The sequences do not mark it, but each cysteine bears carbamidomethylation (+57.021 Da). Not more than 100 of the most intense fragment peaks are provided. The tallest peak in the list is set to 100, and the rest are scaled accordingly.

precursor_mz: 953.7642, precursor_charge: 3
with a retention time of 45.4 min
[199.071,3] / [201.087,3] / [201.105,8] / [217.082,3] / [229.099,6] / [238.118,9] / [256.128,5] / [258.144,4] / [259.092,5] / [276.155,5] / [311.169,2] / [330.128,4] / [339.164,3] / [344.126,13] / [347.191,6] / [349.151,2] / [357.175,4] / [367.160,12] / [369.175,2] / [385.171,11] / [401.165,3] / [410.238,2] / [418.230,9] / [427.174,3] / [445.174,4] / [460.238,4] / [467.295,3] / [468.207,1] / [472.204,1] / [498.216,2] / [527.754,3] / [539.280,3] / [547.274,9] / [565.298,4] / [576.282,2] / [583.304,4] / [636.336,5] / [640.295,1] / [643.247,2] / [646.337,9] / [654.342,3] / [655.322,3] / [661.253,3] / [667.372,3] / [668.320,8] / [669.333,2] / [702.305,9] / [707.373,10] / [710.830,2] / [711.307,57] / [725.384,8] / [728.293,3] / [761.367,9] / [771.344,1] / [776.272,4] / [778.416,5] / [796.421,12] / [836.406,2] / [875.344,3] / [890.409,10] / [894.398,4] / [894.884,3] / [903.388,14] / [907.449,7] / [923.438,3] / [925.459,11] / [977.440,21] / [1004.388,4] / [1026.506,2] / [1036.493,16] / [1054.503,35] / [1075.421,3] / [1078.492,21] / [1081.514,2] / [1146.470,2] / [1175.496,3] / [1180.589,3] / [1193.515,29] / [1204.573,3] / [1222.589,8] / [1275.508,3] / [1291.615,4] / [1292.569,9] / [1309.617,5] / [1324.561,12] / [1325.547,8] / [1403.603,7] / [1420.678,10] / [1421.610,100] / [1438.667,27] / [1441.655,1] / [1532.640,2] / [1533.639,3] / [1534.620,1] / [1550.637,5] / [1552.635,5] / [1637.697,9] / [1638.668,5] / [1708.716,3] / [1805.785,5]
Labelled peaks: 199.071 [internal SE-H2O] | 201.087 [internal AE] | 201.105 [y4-NH3++] | 217.082 [internal SE] | 229.099 [internal PM] | 238.118 [internal PAS-H2O] | 256.128 [internal PAS] | 258.144 [y2-H2O+] | 259.092 [b2+] | 276.155 [y2+] | 330.128 [internal AEE] | 344.126 [internal PMD] | 347.191 [y3+] | 369.175 [b3-H2O+] | 385.171 [internal EPAS] | 401.165 [internal AAEE] | 410.238 [internal PVAAA] | 418.230 [y4+] | 445.174 [internal SEPM] | 527.754 [b10++] | 539.280 [internal PVAAAE] | 547.274 [y5+] | 565.298 [b5-H2O+] | 576.282 [b11++] | 583.304 [b5+] | 636.336 [b6-H2O+] | 646.337 [y6+] | 654.342 [b6+] | 655.322 [b13++] | 661.253 [internal PMDTSE] | 702.305 [y13-H2O++] | 707.373 [b7-H2O+] | 710.830 [b14-H2O++] | 711.307 [y13++] | 725.384 [b7+] | 761.367 [y7+] | 778.416 [b8-H2O+] | 796.421 [b8+] | 890.409 [y8+] | 894.398 [y17-H2O++] | 894.884 [y17-NH3++] | 903.388 [y17++] | 907.449 [b9-H2O+] | 925.459 [b9+] | 977.440 [y9+] | 1026.506 [a10+] | 1036.493 [b10-H2O+] | 1054.503 [b10+] | 1078.492 [y10+] | 1175.496 [y11-H2O+] | 1193.515 [y11+] | 1204.573 [b12-H2O+] | 1222.589 [b12+] | 1291.615 [b13-H2O+] | 1292.569 [b25++] | 1309.617 [b13+] | 1324.561 [y12+] | 1403.603 [y13-H2O+] | 1420.678 [b14-H2O+] | 1421.610 [y13+] | 1438.667 [b14+] | 1532.640 [y14-H2O+] | 1533.639 [y14-NH3+] | 1550.637 [y14+] | 1637.697 [y15+] | 1708.716 [y16+] | 1805.785 [y17+]
What it could be: {"EEKPVAAAEEPASEPMDTSEDVEAAEK": 0.99}
PTMs: none; Formula: C118H187N29O51S; Theoretical neutral mass: 2858.2651 Da; Explained intensity: 86%; Backbone bonds with an ion: 22 of 26; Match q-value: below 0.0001; Source protein: Enolase-phosphatase E1 (A0A7M7Q3N3); Residues: 280-306

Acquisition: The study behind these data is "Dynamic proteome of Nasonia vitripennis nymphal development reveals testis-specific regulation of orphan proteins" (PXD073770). Sample from Nasonia vitripennis. Enzyme: trypsin. Acquisition instrument: Q Exactive HF.